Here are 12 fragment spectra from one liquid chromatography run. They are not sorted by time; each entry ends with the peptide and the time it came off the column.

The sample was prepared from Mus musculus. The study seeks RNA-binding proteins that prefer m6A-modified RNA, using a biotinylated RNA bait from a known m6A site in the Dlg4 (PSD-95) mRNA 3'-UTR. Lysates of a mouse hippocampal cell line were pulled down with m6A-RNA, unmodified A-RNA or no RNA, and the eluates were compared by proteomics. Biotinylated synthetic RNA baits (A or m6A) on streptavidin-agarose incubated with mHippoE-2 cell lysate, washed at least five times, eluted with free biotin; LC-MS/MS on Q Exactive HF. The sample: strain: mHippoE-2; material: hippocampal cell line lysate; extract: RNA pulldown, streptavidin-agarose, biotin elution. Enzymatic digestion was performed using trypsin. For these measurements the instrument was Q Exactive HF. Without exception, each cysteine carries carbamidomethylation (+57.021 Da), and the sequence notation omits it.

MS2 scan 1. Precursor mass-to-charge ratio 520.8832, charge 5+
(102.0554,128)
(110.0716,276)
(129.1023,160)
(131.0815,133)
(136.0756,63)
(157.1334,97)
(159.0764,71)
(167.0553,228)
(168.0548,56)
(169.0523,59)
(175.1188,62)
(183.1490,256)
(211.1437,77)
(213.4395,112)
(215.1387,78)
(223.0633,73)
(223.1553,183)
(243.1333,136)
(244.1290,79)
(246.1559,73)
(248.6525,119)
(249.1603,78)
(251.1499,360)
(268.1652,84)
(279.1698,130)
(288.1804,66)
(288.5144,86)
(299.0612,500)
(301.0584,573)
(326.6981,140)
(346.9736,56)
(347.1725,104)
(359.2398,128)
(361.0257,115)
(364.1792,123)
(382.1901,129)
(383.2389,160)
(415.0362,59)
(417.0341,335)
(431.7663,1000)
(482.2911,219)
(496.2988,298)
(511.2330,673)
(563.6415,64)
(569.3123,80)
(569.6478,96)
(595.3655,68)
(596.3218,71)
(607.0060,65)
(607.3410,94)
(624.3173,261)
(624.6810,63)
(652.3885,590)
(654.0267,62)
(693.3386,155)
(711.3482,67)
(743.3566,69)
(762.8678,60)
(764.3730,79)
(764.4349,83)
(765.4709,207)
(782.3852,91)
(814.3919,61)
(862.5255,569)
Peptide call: HLMELSALDKQEELTPLGVHLAR - 99%
Matched peaks: 102.0554: imm. E, 110.0716: imm. H, 131.0815: SA-CO internal, 159.0764: SA internal, 175.1188: y1, 183.1490: PL-CO internal, 211.1437: PL internal, 215.1387: LT internal, 223.1553: a2, 243.1333: EL internal, 244.1290: DK internal, 246.1559: y2, 248.6525: y4^2, 251.1499: b2, 268.1652: PLG internal, 288.1804: y8^3, 326.6981: y6^2, 347.1725: b6-H2O^2, 359.2398: y3, 364.1792: b3-H2O, 382.1901: b3, 383.2389: y7^2, 431.7663: y8^2, 482.2911: y9^2, 496.2988: y4, 511.2330: b4, 569.3123: y15^3, 569.6478: y15^3 13C, 595.3655: y5, 596.3218: a5, 607.0060: y16^3, 607.3410: y16^3 13C, 624.3173: b5, 652.3885: y6, 693.3386: b6-H2O, 711.3482: b6, 762.8678: b13^2, 764.3730: b7-H2O, 765.4709: y7, 782.3852: b7, 862.5255: y8
RT: 75.8 min

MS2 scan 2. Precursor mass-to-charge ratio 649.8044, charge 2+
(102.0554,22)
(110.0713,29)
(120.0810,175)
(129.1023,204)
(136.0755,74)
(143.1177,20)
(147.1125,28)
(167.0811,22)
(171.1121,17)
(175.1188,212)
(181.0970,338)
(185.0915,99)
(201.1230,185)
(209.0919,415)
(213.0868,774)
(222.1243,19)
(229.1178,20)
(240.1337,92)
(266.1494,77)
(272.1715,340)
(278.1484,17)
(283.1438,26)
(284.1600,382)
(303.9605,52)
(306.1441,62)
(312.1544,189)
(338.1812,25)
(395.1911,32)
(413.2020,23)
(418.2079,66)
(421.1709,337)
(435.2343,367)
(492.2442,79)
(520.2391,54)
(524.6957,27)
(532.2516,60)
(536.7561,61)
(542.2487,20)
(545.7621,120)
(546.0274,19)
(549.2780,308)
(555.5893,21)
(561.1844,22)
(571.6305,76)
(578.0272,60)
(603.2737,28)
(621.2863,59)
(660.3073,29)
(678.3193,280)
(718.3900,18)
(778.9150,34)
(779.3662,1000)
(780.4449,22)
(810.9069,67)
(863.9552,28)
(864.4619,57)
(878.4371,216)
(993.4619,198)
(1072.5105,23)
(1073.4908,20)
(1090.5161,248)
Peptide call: [-17.0265]-QPPDVTENPYR - 99%
Matched peaks: 102.0554: imm. E, 136.0755: imm. Y, 175.1188: y1, 181.0970: a2, 185.0915: PD-CO internal, 201.1230: VT internal, 209.0919: b2, 213.0868: PD internal, 278.1484: a3, 306.1441: b3, 312.1544: PDV internal, 338.1812: y2, 413.2020: PDVT internal, 418.2079: y3-NH3, 421.1709: b4, 435.2343: y3, 492.2442: a5, 520.2391: b5, 532.2516: y4-NH3, 536.7561: y9-H2O^2, 542.2487: PDVTE internal, 545.7621: y9^2, 549.2780: y4, 603.2737: b6-H2O, 621.2863: b6, 660.3073: y5-H2O, 678.3193: y5, 779.3662: y6, 878.4371: y7, 993.4619: y8, 1072.5105: y9-H2O, 1073.4908: y9-NH3, 1090.5161: y9
RT: 51.2 min

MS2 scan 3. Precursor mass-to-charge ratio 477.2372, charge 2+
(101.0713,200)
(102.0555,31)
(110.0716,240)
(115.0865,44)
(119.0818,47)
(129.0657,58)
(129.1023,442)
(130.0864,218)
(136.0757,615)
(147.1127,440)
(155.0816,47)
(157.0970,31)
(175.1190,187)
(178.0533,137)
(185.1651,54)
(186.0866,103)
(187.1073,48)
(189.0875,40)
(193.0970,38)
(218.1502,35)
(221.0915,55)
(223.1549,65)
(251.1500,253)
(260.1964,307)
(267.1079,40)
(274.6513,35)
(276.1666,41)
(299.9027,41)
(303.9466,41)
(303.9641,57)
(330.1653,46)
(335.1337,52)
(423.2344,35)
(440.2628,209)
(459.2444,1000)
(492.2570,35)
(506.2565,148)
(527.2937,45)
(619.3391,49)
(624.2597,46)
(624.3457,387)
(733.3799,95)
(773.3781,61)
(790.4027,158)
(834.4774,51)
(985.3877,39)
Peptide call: YGNLTETR - 99%
Matched peaks: 102.0555: imm. E, 136.0757: imm. Y, 175.1190: y1, 193.0970: a2, 221.0915: b2, 276.1666: y2, 335.1337: b3, 506.2565: y4, 619.3391: y5, 733.3799: y6, 773.3781: y7-NH3, 790.4027: y7
RT: 34.5 min

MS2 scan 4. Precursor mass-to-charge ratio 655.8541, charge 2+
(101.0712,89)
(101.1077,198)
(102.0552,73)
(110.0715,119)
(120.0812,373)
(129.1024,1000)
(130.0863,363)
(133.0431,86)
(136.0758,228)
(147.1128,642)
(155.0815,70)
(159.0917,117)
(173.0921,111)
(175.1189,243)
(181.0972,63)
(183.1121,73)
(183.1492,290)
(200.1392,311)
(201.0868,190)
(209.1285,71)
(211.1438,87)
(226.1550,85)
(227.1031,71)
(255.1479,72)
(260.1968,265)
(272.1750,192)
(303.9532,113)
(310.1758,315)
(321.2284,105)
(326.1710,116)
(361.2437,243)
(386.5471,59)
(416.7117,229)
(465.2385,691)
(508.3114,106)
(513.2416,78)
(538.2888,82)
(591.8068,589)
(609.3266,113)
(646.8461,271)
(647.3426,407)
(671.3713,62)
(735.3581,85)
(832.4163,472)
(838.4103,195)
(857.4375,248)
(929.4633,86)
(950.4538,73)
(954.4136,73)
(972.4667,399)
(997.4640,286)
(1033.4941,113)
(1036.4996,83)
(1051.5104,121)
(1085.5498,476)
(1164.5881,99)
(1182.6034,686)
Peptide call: KPLDGEYFTLK - 99%
Matched peaks: 101.1077: a1, 102.0552: imm. E, 120.0812: imm. F, 129.1024: y1-H2O, 130.0863: y1-NH3, 136.0758: imm. Y, 147.1128: y1, 183.1492: PL-CO internal, 209.1285: b2-NH3, 211.1438: PL internal, 226.1550: b2, 260.1968: y2, 321.2284: b3-H2O, 326.1710: PLD internal, 361.2437: y3, 508.3114: y4, 591.8068: y10^2, 646.8461: precursor-H2O^2, 647.3426: precursor-NH3^2, 671.3713: y5, 857.4375: y7, 950.4538: b8, 972.4667: y8, 1033.4941: b9-H2O, 1051.5104: b9, 1085.5498: y9, 1164.5881: b10, 1182.6034: y10
Looks chimeric with: LFDHPEVPTPPESASVSR/3 at m/z 655.66, with 175.1189: y1, 513.2416: b4, 735.3581: y7, 832.4163: y8, 838.4103: b7, 929.4633: y9
RT: 59.8 min

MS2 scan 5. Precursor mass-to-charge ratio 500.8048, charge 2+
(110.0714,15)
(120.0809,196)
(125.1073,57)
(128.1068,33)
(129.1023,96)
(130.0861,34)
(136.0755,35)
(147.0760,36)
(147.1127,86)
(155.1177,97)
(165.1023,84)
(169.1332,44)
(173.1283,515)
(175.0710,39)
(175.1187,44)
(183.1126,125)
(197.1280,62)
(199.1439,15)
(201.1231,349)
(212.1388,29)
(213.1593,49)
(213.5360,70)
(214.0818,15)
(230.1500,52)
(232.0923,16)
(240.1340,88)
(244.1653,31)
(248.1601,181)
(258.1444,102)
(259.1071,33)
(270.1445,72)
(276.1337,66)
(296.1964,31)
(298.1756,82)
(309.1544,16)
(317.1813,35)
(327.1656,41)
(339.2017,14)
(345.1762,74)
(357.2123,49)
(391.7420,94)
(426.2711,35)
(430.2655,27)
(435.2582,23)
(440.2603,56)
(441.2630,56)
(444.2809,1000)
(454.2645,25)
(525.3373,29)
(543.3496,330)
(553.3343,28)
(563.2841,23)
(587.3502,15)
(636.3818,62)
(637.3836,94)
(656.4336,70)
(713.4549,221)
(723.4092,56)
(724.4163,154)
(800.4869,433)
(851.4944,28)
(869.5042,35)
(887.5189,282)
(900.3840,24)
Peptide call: LSSGIVPVTK - 99%
Matched peaks: 129.1023: y1-H2O, 130.0861: y1-NH3, 147.0760: SS-CO internal, 147.1127: y1, 169.1332: VP-CO internal, 173.1283: a2, 175.0710: SS internal, 183.1126: b2-H2O, 197.1280: VP internal, 201.1231: b2, 213.1593: IV internal, 214.0818: SSG-H2O internal, 230.1500: y2-H2O, 232.0923: SSG internal, 240.1340: SGI-H2O internal, 248.1601: y2, 258.1444: SGI internal, 270.1445: b3-H2O, 296.1964: VPV internal, 298.1756: PVT internal, 317.1813: a4, 327.1656: b4-H2O, 345.1762: b4, 357.2123: SGIV internal, 391.7420: y8-H2O^2, 426.2711: y4-H2O, 435.2582: y9-H2O^2, 444.2809: y4, 525.3373: y5-H2O, 543.3496: y5, 656.4336: y6, 713.4549: y7, 800.4869: y8, 869.5042: y9-H2O, 887.5189: y9
RT: 49.0 min

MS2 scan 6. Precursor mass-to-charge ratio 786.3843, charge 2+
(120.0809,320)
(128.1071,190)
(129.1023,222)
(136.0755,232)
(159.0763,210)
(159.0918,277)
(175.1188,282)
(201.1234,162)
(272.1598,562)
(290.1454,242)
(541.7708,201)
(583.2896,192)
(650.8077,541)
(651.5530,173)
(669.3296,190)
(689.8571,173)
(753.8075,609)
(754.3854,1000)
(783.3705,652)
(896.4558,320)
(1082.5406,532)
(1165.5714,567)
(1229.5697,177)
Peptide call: SALAM[+15.9949]WLNHLEDR - 99%
Matched peaks: 159.0763: b2, 159.0918: imm. W, 175.1188: y1, 272.1598: b3, 290.1454: y2, 541.7708: y8^2, 650.8077: y10^2, 669.3296: y5, 754.3854: precursor-CH4SO^2, 783.3705: y6, 896.4558: y7, 1082.5406: y8, 1165.5714: y9-CH4SO, 1229.5697: y9
RT: 80.3 min

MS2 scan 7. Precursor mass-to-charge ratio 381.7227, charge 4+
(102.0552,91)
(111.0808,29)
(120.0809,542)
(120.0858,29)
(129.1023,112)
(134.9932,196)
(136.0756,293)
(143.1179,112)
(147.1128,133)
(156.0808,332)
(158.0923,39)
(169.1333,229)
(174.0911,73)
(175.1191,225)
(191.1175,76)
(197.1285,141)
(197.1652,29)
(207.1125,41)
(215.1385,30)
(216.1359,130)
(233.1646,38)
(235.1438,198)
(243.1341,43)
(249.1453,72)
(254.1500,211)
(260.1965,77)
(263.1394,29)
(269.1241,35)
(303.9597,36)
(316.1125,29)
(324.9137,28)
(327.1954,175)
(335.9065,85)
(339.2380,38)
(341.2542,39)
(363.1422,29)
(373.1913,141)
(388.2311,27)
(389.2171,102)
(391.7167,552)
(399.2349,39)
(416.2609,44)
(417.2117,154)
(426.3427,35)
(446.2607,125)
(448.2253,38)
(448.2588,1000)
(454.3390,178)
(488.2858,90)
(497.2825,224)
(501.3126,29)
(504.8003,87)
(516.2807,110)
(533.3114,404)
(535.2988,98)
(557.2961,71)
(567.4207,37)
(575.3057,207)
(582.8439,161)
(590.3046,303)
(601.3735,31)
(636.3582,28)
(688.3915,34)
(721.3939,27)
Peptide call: YVPVGLLERPPQR - 99%
Matched peaks: 102.0552: imm. E, 136.0756: imm. Y, 158.0923: y1-NH3, 169.1333: VP-CO internal, 175.1191: y1, 197.1285: VP internal, 215.1385: LE-CO internal, 235.1438: a2, 243.1341: LE internal, 249.1453: y4^2, 254.1500: PVG internal, 263.1394: b2, 327.1954: y5^2, 391.7167: y6^2, 399.2349: LER internal, 448.2588: y7^2, 488.2858: a5, 497.2825: y4, 504.8003: y8^2, 516.2807: b5, 533.3114: y9^2, 582.8439: y10^2, 636.3582: y5-NH3
RT: 61.1 min

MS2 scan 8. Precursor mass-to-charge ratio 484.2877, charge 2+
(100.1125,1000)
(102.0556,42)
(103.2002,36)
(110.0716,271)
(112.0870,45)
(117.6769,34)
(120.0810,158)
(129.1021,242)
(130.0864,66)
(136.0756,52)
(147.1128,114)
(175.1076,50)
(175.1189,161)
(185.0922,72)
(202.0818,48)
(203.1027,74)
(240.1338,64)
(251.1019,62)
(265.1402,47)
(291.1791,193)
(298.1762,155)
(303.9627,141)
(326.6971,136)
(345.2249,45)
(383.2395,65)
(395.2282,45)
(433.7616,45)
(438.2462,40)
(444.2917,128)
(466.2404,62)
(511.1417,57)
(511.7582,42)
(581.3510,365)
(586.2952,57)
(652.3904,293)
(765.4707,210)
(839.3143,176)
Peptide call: TTLAHVVAR - 99%
Matched peaks: 110.0716: imm. H, 112.0870: imm. R-NH3, 175.1076: a2, 175.1189: y1, 185.0922: b2-H2O, 203.1027: b2, 291.1791: y5^2, 298.1762: b3-H2O, 326.6971: y6^2, 345.2249: y3, 383.2395: y7^2, 433.7616: y8^2, 444.2917: y4, 581.3510: y5, 652.3904: y6, 765.4707: y7
RT: 37.1 min

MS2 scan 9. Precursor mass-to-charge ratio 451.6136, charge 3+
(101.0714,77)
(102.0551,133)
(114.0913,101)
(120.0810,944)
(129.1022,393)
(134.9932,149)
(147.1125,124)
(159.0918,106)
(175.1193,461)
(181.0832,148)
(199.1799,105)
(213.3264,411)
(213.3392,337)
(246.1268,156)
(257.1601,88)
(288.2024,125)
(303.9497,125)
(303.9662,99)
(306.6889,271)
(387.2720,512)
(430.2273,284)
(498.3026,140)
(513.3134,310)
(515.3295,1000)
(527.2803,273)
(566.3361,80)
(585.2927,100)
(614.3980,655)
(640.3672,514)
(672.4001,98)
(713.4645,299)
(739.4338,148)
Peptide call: TAKEPIVVQVLR - 99%
Matched peaks: 101.0714: imm. Q, 102.0551: imm. E, 175.1193: y1, 288.2024: y2, 387.2720: y3, 430.2273: b4, 498.3026: y4-NH3, 515.3295: y4, 527.2803: b5, 614.3980: y5, 640.3672: b6, 713.4645: y6, 739.4338: b7
RT: 61.9 min

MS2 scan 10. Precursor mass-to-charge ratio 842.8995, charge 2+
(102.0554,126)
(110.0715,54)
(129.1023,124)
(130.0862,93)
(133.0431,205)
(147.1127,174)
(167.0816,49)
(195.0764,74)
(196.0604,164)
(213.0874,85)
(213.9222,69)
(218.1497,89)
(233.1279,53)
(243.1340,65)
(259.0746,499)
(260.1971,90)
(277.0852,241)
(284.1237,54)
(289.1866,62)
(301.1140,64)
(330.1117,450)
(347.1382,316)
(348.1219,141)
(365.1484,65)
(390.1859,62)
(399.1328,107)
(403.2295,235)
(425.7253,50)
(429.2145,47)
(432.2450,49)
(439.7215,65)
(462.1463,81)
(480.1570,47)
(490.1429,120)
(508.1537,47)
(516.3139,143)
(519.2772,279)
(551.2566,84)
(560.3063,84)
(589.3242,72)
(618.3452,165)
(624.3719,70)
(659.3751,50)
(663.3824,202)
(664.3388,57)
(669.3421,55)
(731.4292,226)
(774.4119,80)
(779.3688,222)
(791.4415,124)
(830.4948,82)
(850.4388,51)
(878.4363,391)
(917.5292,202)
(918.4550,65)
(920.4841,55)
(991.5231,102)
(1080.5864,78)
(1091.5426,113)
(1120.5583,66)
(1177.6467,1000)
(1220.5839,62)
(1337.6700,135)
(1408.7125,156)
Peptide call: EM[+15.9949]ACPYSVLVSGDIK - 99%
Matched peaks: 102.0554: a1, 129.1023: y1-H2O, 130.0862: y1-NH3, 133.0431: imm. C(cam), 147.1127: y1, 213.0874: b2-CH4SO, 259.0746: b2-H2O, 260.1971: y2, 277.0852: b2, 284.1237: b3-CH4SO, 330.1117: b3-H2O, 348.1219: b3, 432.2450: y4, 480.1570: a4, 490.1429: b4-H2O, 508.1537: b4, 519.2772: y5, 560.3063: PYSVL internal, 589.3242: y11^2, 618.3452: y6, 659.3751: PYSVLV internal, 669.3421: y12^2, 731.4292: y7, 830.4948: y8, 917.5292: y9, 1080.5864: y10, 1177.6467: y11, 1337.6700: y12, 1408.7125: y13
RT: 68.3 min

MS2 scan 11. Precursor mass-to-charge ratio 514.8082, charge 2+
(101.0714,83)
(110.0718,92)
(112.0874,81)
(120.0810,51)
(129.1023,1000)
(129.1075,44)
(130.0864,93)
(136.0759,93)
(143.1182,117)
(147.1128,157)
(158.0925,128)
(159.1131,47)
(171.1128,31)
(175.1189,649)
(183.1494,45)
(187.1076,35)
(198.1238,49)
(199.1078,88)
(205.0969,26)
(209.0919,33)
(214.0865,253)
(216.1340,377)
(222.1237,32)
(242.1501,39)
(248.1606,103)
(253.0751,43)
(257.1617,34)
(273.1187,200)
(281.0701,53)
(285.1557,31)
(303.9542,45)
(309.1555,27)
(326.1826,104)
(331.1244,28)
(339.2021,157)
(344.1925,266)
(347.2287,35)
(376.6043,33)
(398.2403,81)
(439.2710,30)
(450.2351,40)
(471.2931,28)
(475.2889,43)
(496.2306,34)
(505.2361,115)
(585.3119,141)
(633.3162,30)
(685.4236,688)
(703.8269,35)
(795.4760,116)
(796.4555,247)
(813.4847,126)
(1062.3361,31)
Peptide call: SKQPLQVTK - 99%
Matched peaks: 101.0714: imm. Q, 129.1023: y1-H2O, 130.0864: y1-NH3, 147.1128: y1, 198.1238: b2-H2O, 199.1078: b2-NH3, 216.1340: b2, 248.1606: y2, 326.1826: b3-H2O, 339.2021: QPL internal, 344.1925: b3, 347.2287: y3, 398.2403: y7-H2O^2, 471.2931: y8^2, 475.2889: y4, 685.4236: y6, 795.4760: y7-H2O, 796.4555: y7-NH3, 813.4847: y7
RT: 31.4 min

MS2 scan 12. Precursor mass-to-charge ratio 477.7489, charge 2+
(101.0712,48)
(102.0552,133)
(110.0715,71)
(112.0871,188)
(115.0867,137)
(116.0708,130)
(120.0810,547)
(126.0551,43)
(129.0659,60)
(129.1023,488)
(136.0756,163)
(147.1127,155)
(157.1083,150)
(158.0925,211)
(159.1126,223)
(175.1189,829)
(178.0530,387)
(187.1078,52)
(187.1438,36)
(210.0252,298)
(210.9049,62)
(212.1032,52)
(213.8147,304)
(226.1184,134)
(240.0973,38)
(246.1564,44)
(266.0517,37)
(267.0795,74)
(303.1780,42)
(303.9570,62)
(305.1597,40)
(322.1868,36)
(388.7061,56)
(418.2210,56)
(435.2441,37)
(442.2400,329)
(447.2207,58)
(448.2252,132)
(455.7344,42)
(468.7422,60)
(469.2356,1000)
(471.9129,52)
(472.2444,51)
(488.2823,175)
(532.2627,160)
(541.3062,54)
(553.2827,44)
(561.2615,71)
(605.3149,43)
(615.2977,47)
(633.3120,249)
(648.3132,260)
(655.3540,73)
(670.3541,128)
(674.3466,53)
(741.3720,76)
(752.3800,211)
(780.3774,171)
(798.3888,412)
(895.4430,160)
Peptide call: RGGFNTFR - 99%
Matched peaks: 112.0871: imm. R-NH3, 120.0810: imm. F, 157.1083: y1-H2O, 158.0925: y1-NH3, 175.1189: y1, 305.1597: y2-NH3, 322.1868: y2, 418.2210: b4, 468.7422: precursor-H2O^2, 469.2356: precursor-NH3^2, 532.2627: b5, 605.3149: a6, 615.2977: b6-H2O, 633.3120: b6, 741.3720: y6, 752.3800: a7, 780.3774: b7, 798.3888: y7
RT: 37.7 min